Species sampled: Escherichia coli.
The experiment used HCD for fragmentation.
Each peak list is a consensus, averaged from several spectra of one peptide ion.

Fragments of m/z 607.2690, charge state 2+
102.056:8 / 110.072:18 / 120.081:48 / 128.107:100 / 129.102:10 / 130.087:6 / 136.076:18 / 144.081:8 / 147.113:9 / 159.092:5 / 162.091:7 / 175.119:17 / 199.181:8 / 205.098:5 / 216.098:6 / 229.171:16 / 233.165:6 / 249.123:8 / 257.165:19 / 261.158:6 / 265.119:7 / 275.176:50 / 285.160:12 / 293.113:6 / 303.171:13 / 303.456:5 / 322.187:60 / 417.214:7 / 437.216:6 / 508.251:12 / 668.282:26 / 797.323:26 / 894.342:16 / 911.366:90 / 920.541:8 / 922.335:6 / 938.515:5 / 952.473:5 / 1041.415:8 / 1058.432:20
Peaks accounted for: 102.056 -> imm. E | 120.081 -> imm. F | 128.107 -> a(1) | 175.119 -> y(1) | 275.176 -> a(2) | 285.160 -> b(2)-H2O | 303.171 -> b(2) | 322.187 -> y(2) | 417.214 -> b(3) | 437.216 -> y(3) | 508.251 -> y(4) | 668.282 -> y(5) | 797.323 -> y(6) | 894.342 -> y(7)-NH3 | 911.366 -> y(7) | 1041.415 -> y(8)-NH3 | 1058.432 -> y(8)
Ranked matches:
  (ac)-LFNEC(cam)ADFR	99%
Mods: acetylation on the N-terminus and carbamidomethylation on C5 | Formula: C53H76N14O17S | Protein's organism: Escherichia coli